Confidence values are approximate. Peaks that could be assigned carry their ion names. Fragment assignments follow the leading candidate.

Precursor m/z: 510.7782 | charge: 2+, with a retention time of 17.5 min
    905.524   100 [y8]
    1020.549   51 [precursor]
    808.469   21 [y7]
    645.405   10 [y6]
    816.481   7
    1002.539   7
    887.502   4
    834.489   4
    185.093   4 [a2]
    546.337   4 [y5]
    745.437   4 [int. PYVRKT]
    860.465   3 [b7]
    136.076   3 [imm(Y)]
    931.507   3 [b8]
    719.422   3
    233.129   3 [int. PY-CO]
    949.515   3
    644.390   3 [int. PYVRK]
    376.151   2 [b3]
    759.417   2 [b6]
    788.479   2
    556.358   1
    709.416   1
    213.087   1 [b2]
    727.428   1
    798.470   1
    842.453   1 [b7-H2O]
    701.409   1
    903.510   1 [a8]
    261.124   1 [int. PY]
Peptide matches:
1. DPYVRKTAA: 99%
PTMs: none; Chemical formula: C45H73N13O14; Theoretical neutral mass: 1019.5400 Da; Error: +1.8 ppm; Matched intensity: 86%; Cleavages seen: 7 of 8; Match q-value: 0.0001; Measured neutral mass: 1019.542 Da; Stretches of unproven order: R5-K6

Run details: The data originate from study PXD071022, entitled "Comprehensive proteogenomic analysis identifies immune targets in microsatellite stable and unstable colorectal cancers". The biological source of the sample is Homo sapiens. Recorded for this sample: material: primary tumor tissue (colon); clinical group: colorectal adenocarcinoma; extract: HLA class I peptides (W6/32 immunoprecipitation). Keep in mind that nobody digested this sample with a protease before measuring it. Recorded on Orbitrap Ascend.